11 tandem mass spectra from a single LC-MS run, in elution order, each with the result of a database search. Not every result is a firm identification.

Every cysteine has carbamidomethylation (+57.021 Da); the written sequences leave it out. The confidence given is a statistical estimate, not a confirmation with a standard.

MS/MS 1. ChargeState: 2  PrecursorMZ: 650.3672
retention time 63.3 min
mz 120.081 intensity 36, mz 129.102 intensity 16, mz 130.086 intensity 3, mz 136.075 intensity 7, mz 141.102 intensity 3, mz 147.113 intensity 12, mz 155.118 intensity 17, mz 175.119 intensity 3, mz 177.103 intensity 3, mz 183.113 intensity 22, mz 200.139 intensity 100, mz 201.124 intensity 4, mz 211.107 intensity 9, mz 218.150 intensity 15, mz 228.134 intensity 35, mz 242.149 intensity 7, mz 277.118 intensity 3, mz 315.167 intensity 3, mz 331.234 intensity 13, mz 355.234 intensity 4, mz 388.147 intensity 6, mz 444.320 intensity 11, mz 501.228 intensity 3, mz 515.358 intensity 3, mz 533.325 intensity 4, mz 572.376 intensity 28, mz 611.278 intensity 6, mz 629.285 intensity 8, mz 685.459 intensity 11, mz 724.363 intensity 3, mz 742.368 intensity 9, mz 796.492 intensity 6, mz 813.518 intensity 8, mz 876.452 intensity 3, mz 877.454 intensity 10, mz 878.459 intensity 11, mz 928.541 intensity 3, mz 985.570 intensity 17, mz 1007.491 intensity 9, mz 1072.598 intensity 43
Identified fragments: y1 = 147.113 | y2 = 218.150 | y11 = 1072.598 | b2 = 228.134 | y1-18 = 129.102 | y1-17 = 130.086 | y2-17 = 201.124 | b2-17 = 211.107 | a2 = 200.139 | internal GKE = 315.167
Top hit: VQPSLGKETAAAK
Assignment confidence: 50%
Could also be: VQSPLGKETAAAK - 5%

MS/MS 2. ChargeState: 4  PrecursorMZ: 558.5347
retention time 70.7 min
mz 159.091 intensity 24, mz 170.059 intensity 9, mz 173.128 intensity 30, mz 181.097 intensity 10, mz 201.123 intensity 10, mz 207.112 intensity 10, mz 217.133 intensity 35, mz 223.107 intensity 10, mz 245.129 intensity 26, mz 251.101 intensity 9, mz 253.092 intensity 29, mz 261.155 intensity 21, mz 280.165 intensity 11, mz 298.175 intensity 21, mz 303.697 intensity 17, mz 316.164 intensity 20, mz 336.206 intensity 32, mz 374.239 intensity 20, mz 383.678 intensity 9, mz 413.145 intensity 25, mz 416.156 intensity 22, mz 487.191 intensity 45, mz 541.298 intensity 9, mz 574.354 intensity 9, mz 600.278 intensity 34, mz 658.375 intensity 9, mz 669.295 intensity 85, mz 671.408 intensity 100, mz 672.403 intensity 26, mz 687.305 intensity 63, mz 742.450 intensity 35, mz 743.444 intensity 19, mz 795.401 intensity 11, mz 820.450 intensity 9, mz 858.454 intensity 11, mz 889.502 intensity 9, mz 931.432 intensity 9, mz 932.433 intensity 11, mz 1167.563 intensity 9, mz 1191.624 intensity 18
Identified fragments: y3^2+ = 173.128 | y6 = 658.375 | y8 = 858.454 | y11 = 1191.624 | y15^2+ = 795.401 | imm W = 159.091
Top hit: WGADVIFGGHPHVAEPSEVVK
Assignment confidence: 75%
Apparently also in the isolation window: HDYALSPFAPTVLNK/3 at m/z 558.30, with b2 = 253.092 | y2 = 261.155 | y3 = 374.239 | b3 = 416.156 | b4 = 487.191 | y5 = 574.354 | b5 = 600.278 | y6 = 671.408 | b6 = 687.305 | b8 = 931.432

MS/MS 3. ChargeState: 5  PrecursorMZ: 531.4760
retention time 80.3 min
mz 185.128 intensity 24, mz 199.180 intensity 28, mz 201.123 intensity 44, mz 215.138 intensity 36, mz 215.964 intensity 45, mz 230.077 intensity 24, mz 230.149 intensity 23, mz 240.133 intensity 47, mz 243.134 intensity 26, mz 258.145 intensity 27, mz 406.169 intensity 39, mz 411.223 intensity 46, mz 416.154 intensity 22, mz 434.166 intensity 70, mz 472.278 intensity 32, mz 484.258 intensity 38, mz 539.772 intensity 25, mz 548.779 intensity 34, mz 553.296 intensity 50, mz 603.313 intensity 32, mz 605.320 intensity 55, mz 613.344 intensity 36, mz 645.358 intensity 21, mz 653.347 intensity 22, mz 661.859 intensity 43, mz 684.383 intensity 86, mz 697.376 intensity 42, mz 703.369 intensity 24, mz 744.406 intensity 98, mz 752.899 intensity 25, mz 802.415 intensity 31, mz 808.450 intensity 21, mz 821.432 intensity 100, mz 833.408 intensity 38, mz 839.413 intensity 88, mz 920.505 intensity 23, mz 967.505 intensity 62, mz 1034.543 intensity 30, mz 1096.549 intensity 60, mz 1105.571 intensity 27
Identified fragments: no ion series assigned
Top hit: no confident match
Seems to contain ions of: TKELMQALIEKGEYTLEK/4 at m/z 531.79, with b2 = 230.149 | b4 = 472.278 | b5 = 603.313 | y5 = 653.347 | b7 = 802.415 | y7 = 839.413 | y8 = 967.505 | y9 = 1096.549

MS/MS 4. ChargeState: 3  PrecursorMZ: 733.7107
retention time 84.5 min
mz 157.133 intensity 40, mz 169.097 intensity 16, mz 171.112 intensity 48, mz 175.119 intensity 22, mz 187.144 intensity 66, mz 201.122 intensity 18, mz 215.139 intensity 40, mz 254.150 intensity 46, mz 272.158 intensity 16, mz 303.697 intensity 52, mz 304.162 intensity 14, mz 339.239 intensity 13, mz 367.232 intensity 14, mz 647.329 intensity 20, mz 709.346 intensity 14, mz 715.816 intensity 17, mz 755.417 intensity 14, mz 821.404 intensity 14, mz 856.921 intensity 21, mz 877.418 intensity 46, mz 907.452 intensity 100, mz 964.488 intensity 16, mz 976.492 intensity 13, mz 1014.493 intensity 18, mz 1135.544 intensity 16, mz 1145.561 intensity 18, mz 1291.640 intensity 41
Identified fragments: no ion series assigned
Top hit: unidentified

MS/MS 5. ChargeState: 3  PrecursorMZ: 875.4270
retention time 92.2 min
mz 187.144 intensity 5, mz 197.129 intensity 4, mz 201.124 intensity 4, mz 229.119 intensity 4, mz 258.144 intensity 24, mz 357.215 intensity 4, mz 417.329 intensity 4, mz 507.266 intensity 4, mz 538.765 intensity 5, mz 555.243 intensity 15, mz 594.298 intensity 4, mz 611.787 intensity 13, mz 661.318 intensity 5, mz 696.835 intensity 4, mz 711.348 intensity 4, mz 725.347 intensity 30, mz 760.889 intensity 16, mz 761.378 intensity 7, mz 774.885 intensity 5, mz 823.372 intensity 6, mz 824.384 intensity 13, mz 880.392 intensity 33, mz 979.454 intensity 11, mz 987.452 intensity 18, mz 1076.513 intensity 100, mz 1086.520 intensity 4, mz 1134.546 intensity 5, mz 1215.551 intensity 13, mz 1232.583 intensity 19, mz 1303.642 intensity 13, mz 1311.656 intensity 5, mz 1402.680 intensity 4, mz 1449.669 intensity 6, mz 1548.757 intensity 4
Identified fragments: y7 = 824.384 | b2 = 229.119 | b4 = 555.243 | b10 = 1215.551 | y2-18 = 258.144 | a2 = 201.124
Top hit: IDYYEGQAQFLKDKTFMVNGEK
Assignment confidence: 60%
Apparently also in the isolation window: EVLDSRGNPTLEVEVYTESGAFGR/3 at m/z 875.76, with y5 = 507.266 | y6 = 594.298 | y9 = 987.452 | y10 = 1086.520 | b12 = 1311.656

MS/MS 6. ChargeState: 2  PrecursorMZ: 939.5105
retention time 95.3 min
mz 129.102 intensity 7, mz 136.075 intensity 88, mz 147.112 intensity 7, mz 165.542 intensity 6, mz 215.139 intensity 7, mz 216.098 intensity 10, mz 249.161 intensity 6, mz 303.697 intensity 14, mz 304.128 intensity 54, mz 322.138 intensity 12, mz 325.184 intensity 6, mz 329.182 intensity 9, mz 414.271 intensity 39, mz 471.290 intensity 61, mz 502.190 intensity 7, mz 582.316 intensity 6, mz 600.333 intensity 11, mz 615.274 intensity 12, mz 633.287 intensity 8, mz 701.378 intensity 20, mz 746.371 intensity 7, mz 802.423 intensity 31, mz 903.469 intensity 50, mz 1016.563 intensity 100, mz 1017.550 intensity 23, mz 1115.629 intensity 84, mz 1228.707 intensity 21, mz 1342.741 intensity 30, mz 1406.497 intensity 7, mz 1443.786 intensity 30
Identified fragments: no ion series assigned
Top hit: no peptide assigned

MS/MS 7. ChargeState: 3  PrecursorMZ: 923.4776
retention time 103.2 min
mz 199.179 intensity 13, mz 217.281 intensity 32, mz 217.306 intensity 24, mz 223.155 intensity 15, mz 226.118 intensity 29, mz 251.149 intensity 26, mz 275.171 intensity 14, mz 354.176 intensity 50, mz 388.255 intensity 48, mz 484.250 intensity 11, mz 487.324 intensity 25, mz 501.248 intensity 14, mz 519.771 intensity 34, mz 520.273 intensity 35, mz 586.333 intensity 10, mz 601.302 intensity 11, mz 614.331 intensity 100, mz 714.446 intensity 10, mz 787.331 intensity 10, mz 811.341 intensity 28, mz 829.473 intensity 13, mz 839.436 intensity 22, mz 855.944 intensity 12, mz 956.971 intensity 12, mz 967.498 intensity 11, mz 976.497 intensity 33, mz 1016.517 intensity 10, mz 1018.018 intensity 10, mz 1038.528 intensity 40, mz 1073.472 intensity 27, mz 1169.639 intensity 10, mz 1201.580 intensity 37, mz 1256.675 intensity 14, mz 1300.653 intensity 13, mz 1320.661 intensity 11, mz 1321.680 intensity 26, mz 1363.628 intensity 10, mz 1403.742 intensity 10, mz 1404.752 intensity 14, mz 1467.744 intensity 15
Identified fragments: no ion series assigned
Top hit: none found

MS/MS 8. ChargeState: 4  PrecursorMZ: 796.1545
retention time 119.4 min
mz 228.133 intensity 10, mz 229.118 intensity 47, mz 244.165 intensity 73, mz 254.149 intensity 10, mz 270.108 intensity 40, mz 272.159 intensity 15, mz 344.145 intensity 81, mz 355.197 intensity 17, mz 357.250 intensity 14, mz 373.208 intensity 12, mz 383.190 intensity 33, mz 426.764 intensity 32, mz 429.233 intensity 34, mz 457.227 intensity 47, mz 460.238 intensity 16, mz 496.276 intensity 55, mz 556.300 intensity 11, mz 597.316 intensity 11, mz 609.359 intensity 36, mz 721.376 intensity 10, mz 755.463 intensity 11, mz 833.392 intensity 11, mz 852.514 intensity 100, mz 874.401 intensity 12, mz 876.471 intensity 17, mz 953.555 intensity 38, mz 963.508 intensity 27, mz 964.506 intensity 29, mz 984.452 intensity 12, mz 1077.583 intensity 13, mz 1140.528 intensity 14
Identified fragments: no ion series assigned
Top hit: unassigned

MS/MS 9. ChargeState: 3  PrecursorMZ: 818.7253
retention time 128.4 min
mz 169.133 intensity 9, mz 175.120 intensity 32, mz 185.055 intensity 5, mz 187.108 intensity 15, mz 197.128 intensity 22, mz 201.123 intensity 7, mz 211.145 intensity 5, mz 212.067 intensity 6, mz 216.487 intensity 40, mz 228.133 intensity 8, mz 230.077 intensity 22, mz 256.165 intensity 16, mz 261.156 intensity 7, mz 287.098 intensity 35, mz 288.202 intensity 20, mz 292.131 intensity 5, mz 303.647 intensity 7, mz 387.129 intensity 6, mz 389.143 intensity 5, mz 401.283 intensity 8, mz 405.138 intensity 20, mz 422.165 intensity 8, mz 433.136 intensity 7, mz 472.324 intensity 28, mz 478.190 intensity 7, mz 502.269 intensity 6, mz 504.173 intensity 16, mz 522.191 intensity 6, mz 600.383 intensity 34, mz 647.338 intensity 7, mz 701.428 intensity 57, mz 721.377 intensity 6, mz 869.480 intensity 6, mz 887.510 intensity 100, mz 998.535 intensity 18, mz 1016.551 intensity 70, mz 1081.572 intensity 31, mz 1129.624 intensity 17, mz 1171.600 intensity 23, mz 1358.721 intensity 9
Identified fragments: no ion series assigned
Top hit: unassigned

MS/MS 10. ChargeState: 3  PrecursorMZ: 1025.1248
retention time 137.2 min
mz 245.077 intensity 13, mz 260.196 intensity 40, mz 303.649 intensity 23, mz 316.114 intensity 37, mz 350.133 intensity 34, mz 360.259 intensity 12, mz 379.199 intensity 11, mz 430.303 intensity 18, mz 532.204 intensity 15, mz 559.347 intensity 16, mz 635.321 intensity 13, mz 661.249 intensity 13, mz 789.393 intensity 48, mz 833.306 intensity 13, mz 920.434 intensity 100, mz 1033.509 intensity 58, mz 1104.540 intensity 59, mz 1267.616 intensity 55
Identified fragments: no ion series assigned
Top hit: not identified

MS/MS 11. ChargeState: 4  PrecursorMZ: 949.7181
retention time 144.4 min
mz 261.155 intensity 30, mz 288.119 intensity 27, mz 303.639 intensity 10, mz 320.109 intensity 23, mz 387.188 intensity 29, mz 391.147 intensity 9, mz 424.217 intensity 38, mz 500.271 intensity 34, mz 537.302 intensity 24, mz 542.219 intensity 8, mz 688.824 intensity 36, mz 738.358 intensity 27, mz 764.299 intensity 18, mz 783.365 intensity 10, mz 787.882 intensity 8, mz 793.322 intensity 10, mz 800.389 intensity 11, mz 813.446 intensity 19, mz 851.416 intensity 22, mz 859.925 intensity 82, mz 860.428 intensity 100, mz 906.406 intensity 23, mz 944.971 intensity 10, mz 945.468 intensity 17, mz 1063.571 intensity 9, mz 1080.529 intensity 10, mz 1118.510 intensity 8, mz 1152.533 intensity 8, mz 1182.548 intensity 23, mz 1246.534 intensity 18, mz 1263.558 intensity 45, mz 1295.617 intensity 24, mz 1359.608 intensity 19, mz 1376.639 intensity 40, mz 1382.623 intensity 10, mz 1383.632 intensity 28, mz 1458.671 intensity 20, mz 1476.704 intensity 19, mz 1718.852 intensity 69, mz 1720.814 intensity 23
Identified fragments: no ion series assigned
Top hit: not identified

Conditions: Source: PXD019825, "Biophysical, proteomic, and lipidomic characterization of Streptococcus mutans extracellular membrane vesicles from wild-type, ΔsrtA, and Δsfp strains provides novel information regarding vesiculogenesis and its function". The origin of the sample is Streptococcus mutans serotype C. Sample details: material: cytoplasmic membrane; medium: Terleckyj defined medium; genotype: srtA deletion. The peptides result from digestion with trypsin. The measurements were made on Q Exactive HF.